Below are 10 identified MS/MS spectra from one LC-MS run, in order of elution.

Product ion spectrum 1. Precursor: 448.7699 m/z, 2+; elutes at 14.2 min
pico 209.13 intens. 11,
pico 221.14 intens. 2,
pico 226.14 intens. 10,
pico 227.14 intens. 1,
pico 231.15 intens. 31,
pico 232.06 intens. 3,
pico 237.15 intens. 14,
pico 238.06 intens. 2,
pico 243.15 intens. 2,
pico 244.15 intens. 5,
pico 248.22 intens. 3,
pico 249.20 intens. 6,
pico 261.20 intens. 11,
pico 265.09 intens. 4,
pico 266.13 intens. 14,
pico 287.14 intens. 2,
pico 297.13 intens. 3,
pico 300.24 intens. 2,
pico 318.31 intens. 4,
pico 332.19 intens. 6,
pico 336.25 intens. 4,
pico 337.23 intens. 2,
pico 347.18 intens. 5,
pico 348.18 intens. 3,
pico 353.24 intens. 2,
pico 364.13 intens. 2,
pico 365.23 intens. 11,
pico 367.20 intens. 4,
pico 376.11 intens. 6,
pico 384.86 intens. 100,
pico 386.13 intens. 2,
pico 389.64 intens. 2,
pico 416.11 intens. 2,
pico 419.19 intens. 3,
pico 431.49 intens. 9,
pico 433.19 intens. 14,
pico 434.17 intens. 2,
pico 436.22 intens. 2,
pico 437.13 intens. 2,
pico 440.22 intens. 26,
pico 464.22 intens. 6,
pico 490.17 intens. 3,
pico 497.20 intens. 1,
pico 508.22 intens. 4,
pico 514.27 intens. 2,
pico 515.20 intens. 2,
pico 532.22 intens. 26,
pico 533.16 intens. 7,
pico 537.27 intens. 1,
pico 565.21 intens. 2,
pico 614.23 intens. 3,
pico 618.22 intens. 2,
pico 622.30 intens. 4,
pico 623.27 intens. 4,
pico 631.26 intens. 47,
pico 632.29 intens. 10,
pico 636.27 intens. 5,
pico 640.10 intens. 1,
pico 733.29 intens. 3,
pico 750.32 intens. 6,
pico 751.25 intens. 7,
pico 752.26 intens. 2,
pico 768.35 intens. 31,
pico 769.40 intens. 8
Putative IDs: {"KHVVTANK": 0.99}
Modifications: none
Monoisotopic mass: 895.5240 Da
From protein: Homoserine dehydrogenase (hom, P19582)
Species: Bacillus subtilis
Explained peaks: 384.86 is y7++ | 631.26 is y6 | 768.35 is y7 | 532.22 is y5 | 266.13 is b2 | 433.19 is y4 | 261.20 is y2 | 365.23 is b3 | 632.29 is y6 M+1 | 769.40 is y7 M+1 | 533.16 is y5 M+1 | 332.19 is y3 | 249.20 is b2-NH3 | 464.22 is b4 | 244.15 is y2-NH3 | 347.18 is b3-H2O | 636.27 is b6 | 733.29 is b7-NH3 | 618.22 is b6-H2O | 434.17 is y4 M+1 | 416.11 is y4-NH3

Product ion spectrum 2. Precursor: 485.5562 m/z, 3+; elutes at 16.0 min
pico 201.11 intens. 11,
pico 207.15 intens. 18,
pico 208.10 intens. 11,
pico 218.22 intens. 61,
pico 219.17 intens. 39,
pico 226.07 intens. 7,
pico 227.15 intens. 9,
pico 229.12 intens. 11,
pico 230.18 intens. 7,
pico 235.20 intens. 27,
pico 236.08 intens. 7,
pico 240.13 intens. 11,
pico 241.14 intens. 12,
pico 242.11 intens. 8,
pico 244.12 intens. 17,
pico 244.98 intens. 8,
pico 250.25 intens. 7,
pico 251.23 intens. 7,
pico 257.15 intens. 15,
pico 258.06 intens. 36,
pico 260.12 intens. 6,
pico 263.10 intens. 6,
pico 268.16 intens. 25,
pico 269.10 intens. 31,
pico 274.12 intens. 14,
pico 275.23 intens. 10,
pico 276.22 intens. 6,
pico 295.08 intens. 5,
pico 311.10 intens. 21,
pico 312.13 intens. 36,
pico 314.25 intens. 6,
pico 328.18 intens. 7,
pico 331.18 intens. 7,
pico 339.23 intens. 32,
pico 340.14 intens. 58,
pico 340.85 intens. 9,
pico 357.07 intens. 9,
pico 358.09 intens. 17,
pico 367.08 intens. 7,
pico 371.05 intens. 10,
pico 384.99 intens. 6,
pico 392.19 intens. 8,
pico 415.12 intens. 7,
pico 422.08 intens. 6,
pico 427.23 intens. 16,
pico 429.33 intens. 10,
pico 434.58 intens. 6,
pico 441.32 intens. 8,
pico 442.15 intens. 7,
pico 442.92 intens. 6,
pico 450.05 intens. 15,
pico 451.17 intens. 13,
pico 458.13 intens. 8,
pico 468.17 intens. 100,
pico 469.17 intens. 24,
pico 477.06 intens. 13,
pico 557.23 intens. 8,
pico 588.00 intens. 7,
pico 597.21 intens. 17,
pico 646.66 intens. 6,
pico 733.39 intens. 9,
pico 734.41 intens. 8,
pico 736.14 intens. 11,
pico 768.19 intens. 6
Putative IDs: {"YVNC(cam)ANPSC(cam)NKK": 0.90}
Modifications: carbamidomethylation on C4 and carbamidomethylation on C9
Monoisotopic mass: 1453.6442 Da
From protein: tRNA uridine(34) hydroxylase (trhO, O31457)
Species: Bacillus subtilis
Explained peaks: 235.20 is a2 | 597.21 is y10++ | 257.15 is y2-H2O | 733.39 is y6 | 263.10 is b2

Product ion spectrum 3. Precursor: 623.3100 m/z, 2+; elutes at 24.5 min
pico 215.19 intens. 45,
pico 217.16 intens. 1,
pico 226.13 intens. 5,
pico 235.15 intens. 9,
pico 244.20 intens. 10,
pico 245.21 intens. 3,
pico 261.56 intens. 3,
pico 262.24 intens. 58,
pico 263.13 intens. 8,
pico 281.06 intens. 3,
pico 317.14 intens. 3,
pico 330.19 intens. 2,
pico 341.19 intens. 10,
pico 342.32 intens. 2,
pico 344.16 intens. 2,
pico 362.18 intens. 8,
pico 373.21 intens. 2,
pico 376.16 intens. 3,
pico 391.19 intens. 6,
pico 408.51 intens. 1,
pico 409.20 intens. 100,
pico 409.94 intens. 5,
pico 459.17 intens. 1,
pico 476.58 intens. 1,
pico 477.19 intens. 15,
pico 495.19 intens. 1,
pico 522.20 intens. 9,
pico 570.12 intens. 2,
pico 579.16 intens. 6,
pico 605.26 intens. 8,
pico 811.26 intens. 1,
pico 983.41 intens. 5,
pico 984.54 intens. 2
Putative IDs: {"VYGDDGGQLPPK": 0.90}
Modifications: none
Monoisotopic mass: 1244.6037 Da
From protein: Phosphoglucomutase (pgcA, P18159)
Species: Bacillus subtilis
Explained peaks: 341.19 is y3 | 244.20 is y2 | 235.15 is a2 | 522.20 is a5 | 579.16 is a6 | 226.13 is y2-H2O | 983.41 is y10

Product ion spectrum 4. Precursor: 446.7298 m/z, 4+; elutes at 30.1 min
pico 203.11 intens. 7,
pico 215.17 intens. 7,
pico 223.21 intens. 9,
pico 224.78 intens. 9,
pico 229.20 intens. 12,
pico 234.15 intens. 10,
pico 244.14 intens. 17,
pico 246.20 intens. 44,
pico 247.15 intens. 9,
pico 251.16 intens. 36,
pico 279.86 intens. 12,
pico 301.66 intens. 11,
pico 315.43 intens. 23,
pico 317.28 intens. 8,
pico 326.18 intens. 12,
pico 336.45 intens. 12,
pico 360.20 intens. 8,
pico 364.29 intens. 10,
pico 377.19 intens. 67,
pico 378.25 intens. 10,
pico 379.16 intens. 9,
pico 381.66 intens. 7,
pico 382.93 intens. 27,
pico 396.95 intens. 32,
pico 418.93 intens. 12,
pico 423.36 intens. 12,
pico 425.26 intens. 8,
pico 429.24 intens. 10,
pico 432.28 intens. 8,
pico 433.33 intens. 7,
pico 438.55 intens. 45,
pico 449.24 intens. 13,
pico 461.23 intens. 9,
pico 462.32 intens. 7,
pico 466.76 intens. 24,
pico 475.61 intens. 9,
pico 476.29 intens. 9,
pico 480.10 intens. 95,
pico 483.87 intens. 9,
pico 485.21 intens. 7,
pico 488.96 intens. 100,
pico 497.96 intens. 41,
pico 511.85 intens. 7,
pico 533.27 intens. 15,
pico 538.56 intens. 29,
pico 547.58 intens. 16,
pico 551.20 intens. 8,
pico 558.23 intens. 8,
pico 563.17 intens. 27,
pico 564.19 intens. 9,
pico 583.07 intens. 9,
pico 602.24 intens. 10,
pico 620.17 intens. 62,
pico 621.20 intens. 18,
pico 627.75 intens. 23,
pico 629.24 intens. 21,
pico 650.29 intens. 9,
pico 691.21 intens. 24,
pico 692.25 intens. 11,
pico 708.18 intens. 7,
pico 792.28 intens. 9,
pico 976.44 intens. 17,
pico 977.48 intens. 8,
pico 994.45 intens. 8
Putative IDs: {"LHIGHAYTTVAGDAMAR": 0.99}
Modifications: none
Monoisotopic mass: 1782.8835 Da
From protein: Methionine--tRNA ligase (metG, P37465)
Species: Bacillus subtilis
Explained peaks: 488.96 is b9-H2O++ | 377.19 is y3 | 620.17 is y6 | 246.20 is y2 | 497.96 is b9++ | 251.16 is b2 | 396.95 is b7++ | 563.17 is y5 | 691.21 is y7 | 629.24 is b6 | 621.20 is y6 M+1 | 976.44 is b9-H2O | 279.86 is b5++ | 692.25 is y7 M+1 | 602.24 is y6-H2O or b12-H2O++ | 378.25 is y3 M+1 | 364.29 is b3 | 583.07 is b11++ | 792.28 is b7 | 564.19 is y5 M+1 | 224.78 is y4++ | 977.48 is b9-H2O M+1 | 558.23 is b5 | 994.45 is b9 | 360.20 is y3-NH3 | 511.85 is y15+++

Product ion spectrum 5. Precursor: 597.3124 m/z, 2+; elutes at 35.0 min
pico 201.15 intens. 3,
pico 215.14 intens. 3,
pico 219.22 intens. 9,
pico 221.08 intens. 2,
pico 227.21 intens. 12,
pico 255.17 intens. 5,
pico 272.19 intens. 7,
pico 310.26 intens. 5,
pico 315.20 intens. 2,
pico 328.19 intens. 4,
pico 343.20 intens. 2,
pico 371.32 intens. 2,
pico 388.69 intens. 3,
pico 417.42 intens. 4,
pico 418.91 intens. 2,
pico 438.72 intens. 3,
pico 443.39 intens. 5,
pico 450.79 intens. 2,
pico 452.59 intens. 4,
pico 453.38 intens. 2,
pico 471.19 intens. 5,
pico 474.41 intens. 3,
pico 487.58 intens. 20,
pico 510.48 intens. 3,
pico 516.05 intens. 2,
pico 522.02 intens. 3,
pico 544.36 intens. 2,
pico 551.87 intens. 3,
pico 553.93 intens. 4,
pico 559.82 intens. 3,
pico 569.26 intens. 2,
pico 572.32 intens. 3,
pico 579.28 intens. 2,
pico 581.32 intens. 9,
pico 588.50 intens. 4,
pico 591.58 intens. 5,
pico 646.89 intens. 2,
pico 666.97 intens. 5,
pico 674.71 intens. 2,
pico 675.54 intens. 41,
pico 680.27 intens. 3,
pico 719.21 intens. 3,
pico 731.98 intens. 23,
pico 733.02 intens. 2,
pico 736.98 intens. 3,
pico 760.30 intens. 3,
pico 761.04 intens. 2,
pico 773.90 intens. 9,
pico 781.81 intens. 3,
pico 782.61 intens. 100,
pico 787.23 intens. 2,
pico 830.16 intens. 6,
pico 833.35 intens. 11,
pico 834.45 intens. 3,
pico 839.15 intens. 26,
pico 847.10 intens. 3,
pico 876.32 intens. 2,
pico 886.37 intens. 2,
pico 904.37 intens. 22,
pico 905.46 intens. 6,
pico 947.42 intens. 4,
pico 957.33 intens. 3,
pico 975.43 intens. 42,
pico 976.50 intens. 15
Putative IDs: {"KGEGVTFGGAALS": 0.99}
Modifications: none
Monoisotopic mass: 1192.6088 Da
From protein: Phosphoribosylformylglycinamidine cyclo-ligase (purM, P12043)
Species: Bacillus subtilis
Explained peaks: 975.43 is b11 | 904.37 is b10 | 976.50 is b11 M+1 | 833.35 is b9 | 219.22 is y2 | 272.19 is y3-H2O | 905.46 is b10 M+1 | 471.19 is b5 | 947.42 is a11 | 957.33 is b11-H2O | 201.15 is y2-H2O | 834.45 is b9 M+1 | 572.32 is b6 | 886.37 is b10-H2O | 315.20 is b3

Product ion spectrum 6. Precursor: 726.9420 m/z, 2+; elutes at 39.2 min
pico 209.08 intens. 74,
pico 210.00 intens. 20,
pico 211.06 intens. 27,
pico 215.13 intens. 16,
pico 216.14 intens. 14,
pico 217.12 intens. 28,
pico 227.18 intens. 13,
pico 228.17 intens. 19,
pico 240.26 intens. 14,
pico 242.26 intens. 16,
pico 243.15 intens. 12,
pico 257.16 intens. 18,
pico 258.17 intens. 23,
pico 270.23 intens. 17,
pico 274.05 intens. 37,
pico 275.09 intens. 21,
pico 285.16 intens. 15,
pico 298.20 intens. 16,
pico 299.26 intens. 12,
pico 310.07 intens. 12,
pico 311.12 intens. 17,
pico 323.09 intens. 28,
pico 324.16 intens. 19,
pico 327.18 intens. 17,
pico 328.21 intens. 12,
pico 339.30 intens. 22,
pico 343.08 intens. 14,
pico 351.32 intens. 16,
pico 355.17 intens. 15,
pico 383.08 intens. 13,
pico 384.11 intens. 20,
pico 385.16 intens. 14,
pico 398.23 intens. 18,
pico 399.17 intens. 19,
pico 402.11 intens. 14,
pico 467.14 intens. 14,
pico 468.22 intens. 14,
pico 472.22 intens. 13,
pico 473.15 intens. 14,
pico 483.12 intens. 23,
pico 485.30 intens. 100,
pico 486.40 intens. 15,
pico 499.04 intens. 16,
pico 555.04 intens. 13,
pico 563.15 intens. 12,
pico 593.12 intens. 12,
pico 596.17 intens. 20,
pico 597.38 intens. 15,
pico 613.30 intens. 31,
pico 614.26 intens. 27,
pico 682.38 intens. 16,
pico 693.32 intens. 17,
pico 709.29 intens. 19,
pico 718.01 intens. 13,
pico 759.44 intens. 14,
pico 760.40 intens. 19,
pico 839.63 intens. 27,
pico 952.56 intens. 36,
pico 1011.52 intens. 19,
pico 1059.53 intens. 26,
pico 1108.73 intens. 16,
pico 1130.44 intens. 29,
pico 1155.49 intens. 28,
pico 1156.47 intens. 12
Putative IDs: {"SEGAGVLIIKPLQK": 0.99}
Modifications: none
Monoisotopic mass: 1451.8712 Da
From protein: Polyketide synthase PksR (pksR, O31784)
Species: Bacillus subtilis
Explained peaks: 485.30 is y4 | 274.05 is b3 | 952.56 is y8 | 613.30 is y5 | 217.12 is b2 | 839.63 is y7 | 483.12 is b6-H2O | 275.09 is y2 | 384.11 is b5-H2O | 596.17 is b7-H2O | 257.16 is y2-H2O | 327.18 is b4-H2O | 1108.73 is y10 | 486.40 is y4 M+1 | 473.15 is a6 | 402.11 is b5 | 718.01 is p-H2O++ | 555.04 is y10++

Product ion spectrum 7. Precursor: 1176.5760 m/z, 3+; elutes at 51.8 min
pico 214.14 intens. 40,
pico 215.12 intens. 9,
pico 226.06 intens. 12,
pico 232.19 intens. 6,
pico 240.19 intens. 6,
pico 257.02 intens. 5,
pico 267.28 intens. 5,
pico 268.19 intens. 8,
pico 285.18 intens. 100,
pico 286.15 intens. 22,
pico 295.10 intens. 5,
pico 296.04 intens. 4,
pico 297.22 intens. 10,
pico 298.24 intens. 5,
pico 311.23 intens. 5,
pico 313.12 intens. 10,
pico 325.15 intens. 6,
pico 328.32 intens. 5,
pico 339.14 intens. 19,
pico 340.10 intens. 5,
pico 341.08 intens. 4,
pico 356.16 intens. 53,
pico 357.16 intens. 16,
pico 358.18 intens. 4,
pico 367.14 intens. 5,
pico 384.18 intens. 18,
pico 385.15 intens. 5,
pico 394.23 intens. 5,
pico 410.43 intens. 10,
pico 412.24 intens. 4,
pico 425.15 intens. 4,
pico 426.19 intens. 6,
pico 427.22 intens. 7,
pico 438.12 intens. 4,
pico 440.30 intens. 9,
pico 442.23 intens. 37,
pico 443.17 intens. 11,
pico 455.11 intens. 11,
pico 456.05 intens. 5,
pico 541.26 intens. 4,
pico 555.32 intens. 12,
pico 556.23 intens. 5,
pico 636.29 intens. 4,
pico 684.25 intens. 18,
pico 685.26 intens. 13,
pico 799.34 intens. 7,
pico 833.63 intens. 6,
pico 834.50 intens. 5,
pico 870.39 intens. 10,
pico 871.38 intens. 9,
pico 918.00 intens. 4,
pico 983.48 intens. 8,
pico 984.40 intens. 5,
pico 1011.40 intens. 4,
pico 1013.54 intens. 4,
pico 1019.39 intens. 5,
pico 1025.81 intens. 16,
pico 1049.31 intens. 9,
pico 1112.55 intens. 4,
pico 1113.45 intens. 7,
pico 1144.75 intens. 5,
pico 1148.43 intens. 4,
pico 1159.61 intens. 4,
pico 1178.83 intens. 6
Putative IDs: {"VNAVAPGAVDTNMMNQFTPAEKEEIADEIPIGR": 0.90}
Modifications: none
Monoisotopic mass: 3526.7072 Da
From protein: Uncharacterized oxidoreductase YmfI (ymfI, O31767)
Species: Bacillus subtilis
Explained peaks: 285.18 is b3 | 356.16 is a4 | 214.14 is b2 | 442.23 is y4 | 684.25 is y6 | 384.18 is b4 | 555.32 is y5 | 443.17 is y4 M+1 | 455.11 is b5 | 870.39 is y8 | 983.48 is y9 | 799.34 is y7 | 232.19 is y2 | 257.02 is a3 | 556.23 is y5 M+1 | 385.15 is b4 M+1 | 367.14 is b4-NH3 | 1144.75 is y20++ | 984.40 is y9 M+1 | 1112.55 is y10

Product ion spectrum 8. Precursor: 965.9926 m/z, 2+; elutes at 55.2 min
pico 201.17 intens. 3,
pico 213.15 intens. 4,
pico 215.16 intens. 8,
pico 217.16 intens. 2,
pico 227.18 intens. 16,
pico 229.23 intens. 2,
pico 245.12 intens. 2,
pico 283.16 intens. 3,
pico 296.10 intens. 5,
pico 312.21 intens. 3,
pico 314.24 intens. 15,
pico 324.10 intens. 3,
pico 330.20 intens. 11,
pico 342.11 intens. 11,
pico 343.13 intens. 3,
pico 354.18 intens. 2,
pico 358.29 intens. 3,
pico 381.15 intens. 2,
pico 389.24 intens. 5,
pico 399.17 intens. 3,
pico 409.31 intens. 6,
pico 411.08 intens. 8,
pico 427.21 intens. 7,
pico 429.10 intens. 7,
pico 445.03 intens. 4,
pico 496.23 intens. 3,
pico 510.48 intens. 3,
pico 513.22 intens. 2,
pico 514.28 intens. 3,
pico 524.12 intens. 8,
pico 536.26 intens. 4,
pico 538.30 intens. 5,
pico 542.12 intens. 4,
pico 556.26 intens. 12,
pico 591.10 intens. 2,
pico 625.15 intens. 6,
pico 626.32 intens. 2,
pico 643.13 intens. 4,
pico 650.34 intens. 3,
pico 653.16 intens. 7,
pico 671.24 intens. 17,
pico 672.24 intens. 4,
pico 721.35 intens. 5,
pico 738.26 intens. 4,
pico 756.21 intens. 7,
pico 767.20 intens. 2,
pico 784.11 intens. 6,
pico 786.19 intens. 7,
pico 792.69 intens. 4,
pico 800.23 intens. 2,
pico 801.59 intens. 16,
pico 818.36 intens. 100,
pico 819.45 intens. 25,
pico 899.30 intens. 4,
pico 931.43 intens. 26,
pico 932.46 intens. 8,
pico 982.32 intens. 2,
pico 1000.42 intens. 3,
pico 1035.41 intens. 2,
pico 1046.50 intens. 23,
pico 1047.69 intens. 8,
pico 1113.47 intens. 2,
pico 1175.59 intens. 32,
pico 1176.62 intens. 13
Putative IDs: {"TIDPESLEDIPANFTIR": 0.99}
Modifications: none
Monoisotopic mass: 1929.9684 Da
From protein: NDP-glycosyltransferase YjiC (yjiC, O34539)
Species: Bacillus subtilis
Explained peaks: 818.36 is y7 | 1175.59 is y10 | 931.43 is y8 | 819.45 is y7 M+1 | 1046.50 is y9 | 801.59 is y14++ | 1176.62 is y10 M+1 | 556.26 is b5 | 330.20 is b3 | 932.46 is y8 M+1 | 1047.69 is y9 M+1 | 215.16 is b2 | 427.21 is b4 | 409.31 is b4-H2O | 389.24 is y3 | 721.35 is y6 | 538.30 is b5-H2O | 536.26 is y4 | 643.13 is b6 | 738.26 is b7-H2O | 399.17 is a4 | 1000.42 is b9 | 312.21 is b3-H2O | 650.34 is y5 | 1113.47 is b10

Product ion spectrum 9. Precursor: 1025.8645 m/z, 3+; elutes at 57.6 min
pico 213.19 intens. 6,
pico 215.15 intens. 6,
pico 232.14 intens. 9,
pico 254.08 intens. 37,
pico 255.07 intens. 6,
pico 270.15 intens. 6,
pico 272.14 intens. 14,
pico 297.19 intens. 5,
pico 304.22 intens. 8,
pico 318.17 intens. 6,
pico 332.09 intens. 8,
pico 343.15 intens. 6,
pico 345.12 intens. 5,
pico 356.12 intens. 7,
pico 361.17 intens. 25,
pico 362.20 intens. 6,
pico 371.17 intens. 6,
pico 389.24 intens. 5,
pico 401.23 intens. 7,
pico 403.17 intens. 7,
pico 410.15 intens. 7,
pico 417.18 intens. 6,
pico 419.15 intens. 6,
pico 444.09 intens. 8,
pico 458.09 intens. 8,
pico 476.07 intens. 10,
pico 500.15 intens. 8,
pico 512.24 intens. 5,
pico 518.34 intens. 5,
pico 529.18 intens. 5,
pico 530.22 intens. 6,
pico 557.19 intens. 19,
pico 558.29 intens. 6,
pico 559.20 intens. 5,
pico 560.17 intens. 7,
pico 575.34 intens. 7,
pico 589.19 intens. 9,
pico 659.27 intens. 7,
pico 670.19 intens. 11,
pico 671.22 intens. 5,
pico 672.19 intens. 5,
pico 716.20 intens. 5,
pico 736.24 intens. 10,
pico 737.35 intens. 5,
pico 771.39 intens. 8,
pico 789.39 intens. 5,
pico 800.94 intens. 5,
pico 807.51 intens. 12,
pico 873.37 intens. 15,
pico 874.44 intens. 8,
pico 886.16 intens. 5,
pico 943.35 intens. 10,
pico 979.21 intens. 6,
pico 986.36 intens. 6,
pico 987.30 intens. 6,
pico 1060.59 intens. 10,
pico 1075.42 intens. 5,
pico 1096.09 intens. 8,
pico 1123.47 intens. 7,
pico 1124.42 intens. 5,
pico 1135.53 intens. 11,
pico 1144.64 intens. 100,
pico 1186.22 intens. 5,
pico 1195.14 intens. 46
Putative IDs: {"GTIVGFLTPAYANGIAVSGYHLHFIDEGR": 0.99}
Modifications: none
Monoisotopic mass: 3074.5614 Da
From protein: Alpha-acetolactate decarboxylase (alsD, Q04777)
Species: Bacillus subtilis
Explained peaks: 254.08 is b3-H2O | 361.17 is y3 | 557.19 is b6-H2O | 873.37 is y7 | 272.14 is b3 | 1135.53 is y21-NH3++ or y21-H2O++ | 476.07 is y4 | 736.24 is y6 | 232.14 is y2 | 589.19 is y5 | 458.09 is y4-H2O | 874.44 is y7 M+1 | 771.39 is b8-H2O | 410.15 is b5-H2O | 575.34 is b6 | 1123.47 is y9 | 558.29 is b6-H2O M+1 | 362.20 is y3 M+1 | 371.17 is b4 | 986.36 is y8 | 800.94 is y14++ | 789.39 is b8 | 1124.42 is y9 M+1 | 737.35 is y6 M+1

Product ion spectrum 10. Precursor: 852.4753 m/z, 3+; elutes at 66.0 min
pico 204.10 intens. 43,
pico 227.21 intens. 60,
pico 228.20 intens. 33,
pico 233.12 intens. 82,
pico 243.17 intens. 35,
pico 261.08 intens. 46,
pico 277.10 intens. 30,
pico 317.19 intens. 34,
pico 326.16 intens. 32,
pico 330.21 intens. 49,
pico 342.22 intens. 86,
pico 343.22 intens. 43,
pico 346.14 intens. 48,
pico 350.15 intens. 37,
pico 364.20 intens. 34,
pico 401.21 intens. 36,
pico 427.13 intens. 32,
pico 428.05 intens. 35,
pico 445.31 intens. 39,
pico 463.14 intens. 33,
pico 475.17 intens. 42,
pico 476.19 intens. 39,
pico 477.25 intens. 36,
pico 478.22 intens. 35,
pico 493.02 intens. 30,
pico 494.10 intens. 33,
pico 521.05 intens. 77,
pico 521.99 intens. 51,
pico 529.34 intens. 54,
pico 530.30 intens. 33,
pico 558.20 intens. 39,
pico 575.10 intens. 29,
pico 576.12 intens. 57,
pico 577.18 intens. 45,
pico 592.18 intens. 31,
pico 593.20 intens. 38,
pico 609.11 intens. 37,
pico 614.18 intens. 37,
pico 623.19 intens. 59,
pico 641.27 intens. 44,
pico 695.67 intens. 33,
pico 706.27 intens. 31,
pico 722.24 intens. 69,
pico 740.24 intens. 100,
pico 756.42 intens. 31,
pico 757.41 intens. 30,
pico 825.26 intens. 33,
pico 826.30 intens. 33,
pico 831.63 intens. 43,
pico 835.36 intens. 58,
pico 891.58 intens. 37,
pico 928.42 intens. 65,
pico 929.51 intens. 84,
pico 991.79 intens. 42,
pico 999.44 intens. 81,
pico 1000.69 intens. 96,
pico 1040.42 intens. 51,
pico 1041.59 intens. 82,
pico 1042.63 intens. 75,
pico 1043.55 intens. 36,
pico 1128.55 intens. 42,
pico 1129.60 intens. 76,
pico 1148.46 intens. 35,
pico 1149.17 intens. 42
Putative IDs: {"IFSLNSNPELAKEIADIVGVQLGK": 0.90}
Modifications: none
Monoisotopic mass: 2554.4007 Da
From protein: Ribose-phosphate pyrophosphokinase (prs, P14193)
Species: Bacillus subtilis
Explained peaks: 233.12 is a2 | 999.44 is y10 | 722.24 is b13++ | 928.42 is y9 | 261.08 is b2 | 204.10 is y2 | 445.31 is y4 | 1148.46 is y22++ | 317.19 is y3 | 493.02 is b9-H2O++ | 575.10 is b5

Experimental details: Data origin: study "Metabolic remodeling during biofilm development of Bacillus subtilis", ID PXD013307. Sample origin: Bacillus subtilis subsp. subtilis NCIB 3610 = ATCC 6051 = DSM 10. The protein sample was treated with trypsin for digestion. Fragmentation: HCD. MS2 resolution: low (0.5 m/z tolerance).